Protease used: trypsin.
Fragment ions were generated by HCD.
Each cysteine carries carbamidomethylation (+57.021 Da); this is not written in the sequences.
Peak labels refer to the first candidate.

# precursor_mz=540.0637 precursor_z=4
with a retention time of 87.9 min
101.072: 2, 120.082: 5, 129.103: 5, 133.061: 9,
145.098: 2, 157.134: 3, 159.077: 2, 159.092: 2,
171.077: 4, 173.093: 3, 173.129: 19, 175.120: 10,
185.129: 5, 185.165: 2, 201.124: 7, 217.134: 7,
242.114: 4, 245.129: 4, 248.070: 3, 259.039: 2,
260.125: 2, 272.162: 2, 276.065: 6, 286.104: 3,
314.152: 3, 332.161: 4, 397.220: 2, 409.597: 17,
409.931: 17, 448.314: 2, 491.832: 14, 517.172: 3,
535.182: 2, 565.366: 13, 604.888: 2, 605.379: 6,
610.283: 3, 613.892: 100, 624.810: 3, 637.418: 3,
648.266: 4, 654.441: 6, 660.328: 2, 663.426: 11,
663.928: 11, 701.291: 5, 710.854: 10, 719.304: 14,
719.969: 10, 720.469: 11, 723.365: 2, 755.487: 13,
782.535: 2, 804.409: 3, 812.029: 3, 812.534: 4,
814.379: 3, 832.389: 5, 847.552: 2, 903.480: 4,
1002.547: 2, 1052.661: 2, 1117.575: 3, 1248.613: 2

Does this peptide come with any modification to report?
No, there is none to report.

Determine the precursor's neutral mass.
2156.226 Da, obtained as 4 × (m/z − 1.00728).

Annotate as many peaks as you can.
ion	m/z
imm F	120.082
int. AL-CO	157.134
int. SA	159.077
int. SI-CO	173.129
y1	175.120
int. AL	185.129
int. SI	201.124
int. PF-CO	217.134
int. TSA-H2O	242.114
int. PF	245.129
a2	248.070
int. TSA	260.125
int. SAL	272.162
b2	276.065
int. PFS-H2O	314.152
int. PFS	332.161
y10+++	409.597
y10+++ iso1	409.931
y7++	448.314
y8++	491.832
b5-H2O	517.172
b5	535.182
y9++	565.366
y10-H2O++	604.888
y10-NH3++	605.379
y10++	613.892
y5-NH3	637.418
b6	648.266
y5	654.441
y11++	663.426
y11++ iso1	663.928
b7-H2O	701.291
b7	719.304
y12++	719.969
y12++ iso1	720.469
y13++	755.487
y6	782.535
y14++	812.029
y14++ iso1	812.534
b8-H2O	814.379
b8	832.389
y15++	847.552

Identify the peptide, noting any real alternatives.
DCTSALALVPFSIKPLLRR, probability 99%

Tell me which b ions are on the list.
b2, b5, b6, b7 and b8.

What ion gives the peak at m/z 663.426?
The annotation at m/z 663.426 is y11++, which stands for the last 11 residues (VPFSIKPLLRR), charge 2+.

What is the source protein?
Mitochondrial import receptor subunit TOM34 (TOMM34, Q15785), residues 73 to 91.

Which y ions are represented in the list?
y1, y5, y6, y7, y8, y9, y10, y11, y12, y13, y14 and y15.